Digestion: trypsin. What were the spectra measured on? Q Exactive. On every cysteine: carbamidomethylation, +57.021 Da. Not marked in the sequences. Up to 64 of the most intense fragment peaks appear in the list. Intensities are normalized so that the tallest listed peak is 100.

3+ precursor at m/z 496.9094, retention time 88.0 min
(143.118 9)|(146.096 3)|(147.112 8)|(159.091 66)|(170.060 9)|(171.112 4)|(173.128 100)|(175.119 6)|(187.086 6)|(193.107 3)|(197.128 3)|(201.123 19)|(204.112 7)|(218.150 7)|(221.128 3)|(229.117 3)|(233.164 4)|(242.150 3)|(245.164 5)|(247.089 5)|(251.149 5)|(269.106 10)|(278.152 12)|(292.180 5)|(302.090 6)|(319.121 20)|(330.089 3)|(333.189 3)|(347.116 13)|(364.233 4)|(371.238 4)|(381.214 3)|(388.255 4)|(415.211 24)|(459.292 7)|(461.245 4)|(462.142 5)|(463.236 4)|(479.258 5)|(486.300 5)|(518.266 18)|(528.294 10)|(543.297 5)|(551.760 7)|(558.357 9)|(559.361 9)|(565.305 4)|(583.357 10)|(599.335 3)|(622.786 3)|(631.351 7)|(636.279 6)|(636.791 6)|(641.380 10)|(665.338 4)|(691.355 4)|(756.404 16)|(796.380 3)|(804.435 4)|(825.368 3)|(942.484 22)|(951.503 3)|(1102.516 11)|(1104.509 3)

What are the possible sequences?
SLWCWDLLHMK
Est. probability: 99%
Close rivals: none

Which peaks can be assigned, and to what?
y(1) 147.112; y(2) 278.152; y(3) 415.211; y(4) 528.294; y(5) 641.380; y(6) 756.404; y(7) 942.484; y(8) 1102.516; y(8)++ 551.760; b(2) 201.123; y(7)-NH3++ 463.236; a(2) 173.128; DL internal 229.117; LH internal 251.149; HM internal 269.106; WC-CO internal 319.121; WC internal 347.116; LLH internal 364.233; CWD internal 462.142; DLLH internal 479.258; W immonium 159.091

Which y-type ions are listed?
y1, y2, y3, y4, y5, y6, y7 and y8.

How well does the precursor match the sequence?
The error is +0.7 ppm relative to the theoretical m/z of 496.9091.

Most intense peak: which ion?
mz=173.128; ion=a(2); description=the first 2 residues (SL), charge 1+, minus CO